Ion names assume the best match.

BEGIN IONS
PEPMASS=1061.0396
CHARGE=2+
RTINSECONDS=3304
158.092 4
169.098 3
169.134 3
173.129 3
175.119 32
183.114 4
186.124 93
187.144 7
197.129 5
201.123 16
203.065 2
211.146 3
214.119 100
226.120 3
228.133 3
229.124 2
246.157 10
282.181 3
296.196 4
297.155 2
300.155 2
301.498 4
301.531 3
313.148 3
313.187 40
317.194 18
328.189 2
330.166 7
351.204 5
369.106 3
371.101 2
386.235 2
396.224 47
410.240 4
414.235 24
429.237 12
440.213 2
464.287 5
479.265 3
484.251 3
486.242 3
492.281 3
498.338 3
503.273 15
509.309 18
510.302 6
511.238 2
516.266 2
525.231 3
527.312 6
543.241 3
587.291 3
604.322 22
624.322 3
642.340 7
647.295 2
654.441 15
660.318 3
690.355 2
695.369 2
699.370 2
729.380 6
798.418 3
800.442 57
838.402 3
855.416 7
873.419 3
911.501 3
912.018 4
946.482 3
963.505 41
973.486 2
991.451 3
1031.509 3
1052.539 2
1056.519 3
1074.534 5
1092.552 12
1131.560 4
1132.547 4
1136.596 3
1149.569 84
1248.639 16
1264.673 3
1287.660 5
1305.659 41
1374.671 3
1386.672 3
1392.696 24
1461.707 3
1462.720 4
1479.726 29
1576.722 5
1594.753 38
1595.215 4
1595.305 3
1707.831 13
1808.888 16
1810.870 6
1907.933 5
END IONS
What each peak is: 175.119 (y1) | 246.157 (y2) | 317.194 (y3) | 503.273 (y4) | 604.322 (y5) | 800.442 (y7) | 963.505 (y8) | 1092.552 (y9) | 1149.569 (y10) | 1248.639 (y11) | 1305.659 (y12) | 1392.696 (y13) | 1479.726 (y14) | 1594.753 (y15) | 1707.831 (y16) | 1808.888 (y17) | 1907.933 (y18) | 214.119 (b2) | 313.187 (b3) | 414.235 (b4) | 527.312 (b5) | 642.340 (b6) | 729.380 (b7) | 158.092 (y1-NH3) | 486.242 (y4-NH3) | 587.291 (y5-NH3) | 946.482 (y8-NH3) | 1074.534 (y9-H2O) | 1131.560 (y10-H2O) | 1132.547 (y10-NH3) | 1287.660 (y12-H2O) | 1374.671 (y13-H2O) | 1461.707 (y14-H2O) | 1576.722 (y15-H2O) | 396.224 (b4-H2O) | 509.309 (b5-H2O) | 855.416 (b9-H2O) | 186.124 (a2) | 169.134 (internal-PV-CO) | 173.129 (internal-VT-CO) | 183.114 (internal-VT-H2O) | 197.129 (internal-PV) | 201.123 (internal-VT) | 203.065 (internal-DS) | 330.166 (internal-TLD) | 429.237 (internal-VTLD) | 1462.720 (y14-H2O isotope)
Likeliest peptide: (+57.02)-GVVTLDSSGVGEYPVTWAAR, probability 0.75

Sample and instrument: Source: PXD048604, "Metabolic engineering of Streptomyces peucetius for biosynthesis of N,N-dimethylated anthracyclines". The origin of the sample is Streptomyces peucetius subsp. caesius. Proteolysis was carried out with trypsin. MS2 spectra: HCD, acquired on Q Exactive HF.